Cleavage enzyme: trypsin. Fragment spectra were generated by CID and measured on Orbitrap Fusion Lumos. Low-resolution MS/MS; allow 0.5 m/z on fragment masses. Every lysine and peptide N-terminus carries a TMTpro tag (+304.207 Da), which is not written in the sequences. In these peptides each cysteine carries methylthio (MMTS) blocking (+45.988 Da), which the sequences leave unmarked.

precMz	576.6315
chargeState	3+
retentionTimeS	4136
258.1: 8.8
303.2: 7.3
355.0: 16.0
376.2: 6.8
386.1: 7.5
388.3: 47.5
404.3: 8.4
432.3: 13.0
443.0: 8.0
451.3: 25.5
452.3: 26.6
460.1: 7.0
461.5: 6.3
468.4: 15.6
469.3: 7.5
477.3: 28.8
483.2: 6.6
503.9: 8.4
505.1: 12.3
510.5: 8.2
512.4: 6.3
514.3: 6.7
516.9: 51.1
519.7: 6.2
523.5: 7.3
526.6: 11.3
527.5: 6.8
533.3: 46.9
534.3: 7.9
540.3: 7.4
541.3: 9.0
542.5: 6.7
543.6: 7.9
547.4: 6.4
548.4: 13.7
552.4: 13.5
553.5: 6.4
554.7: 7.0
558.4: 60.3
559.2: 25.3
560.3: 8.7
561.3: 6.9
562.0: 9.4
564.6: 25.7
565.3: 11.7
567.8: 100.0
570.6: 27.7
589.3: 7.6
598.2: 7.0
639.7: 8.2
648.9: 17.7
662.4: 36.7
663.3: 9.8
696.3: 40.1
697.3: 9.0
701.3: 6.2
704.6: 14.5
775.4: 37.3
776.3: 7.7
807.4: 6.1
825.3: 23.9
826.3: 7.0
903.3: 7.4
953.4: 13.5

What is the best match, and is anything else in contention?
EDLLQEYTEQR
Probability correct: 99%

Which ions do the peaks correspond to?
303.2: y2 | 432.3: y3 | 533.3: y4 | 696.3: y5 | 825.3: y6 | 953.4: y7 | 477.3: y7²⁺ | 662.4: b3 | 775.4: b4 | 388.3: b4²⁺ | 452.3: b5²⁺ | 516.9: b6²⁺ | 648.9: b8²⁺ | 807.4: y6-H2O | 404.3: y6-H2O²⁺ | 589.3: b7-H2O²⁺ | 570.6: prec-H2O³⁺ | 534.3: y4 13C | 663.3: b3 13C | 697.3: y5 13C | 776.3: b4 13C | 826.3: y6 13C